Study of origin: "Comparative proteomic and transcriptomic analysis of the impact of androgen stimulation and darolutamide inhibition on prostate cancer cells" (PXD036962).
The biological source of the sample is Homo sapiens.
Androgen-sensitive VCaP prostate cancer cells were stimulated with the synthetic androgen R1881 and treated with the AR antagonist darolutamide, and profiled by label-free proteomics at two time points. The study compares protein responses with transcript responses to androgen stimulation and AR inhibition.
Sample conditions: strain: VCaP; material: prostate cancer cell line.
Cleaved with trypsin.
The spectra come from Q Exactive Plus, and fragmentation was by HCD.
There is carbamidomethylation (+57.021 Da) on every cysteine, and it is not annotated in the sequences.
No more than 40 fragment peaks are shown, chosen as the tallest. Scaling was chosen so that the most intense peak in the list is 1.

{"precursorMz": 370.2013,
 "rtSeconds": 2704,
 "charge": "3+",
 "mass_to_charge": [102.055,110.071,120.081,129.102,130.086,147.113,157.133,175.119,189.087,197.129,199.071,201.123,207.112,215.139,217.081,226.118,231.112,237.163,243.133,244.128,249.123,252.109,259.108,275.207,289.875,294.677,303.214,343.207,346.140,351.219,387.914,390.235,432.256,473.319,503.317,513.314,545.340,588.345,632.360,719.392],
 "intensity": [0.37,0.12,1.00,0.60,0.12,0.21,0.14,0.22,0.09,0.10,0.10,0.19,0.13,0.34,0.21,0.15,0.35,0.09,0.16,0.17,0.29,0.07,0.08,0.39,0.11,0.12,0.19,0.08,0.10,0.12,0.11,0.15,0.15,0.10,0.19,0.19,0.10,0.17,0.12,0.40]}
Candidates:
  IEFSELDKK - confident
Modifications: none
Backbone bonds with an ion: 7 of 8
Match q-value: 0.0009
From protein: Phosphomannomutase 1 (PMM1, Q92871)
Residues: 151-159
Protein's organism: Homo sapiens
Neutral mass: 1107.582 Da
Interpreted peaks: 120.081 [immonium F]; 129.102 [y1-H2O]; 719.392 [y6]; 275.207 [y2]; 102.055 [immonium E]; 215.139 [a2]; 147.113 [y1]; 503.317 [y4]; 243.133 [b2]; 390.235 [y3]; 632.360 [y5]; 130.086 [y1-NH3]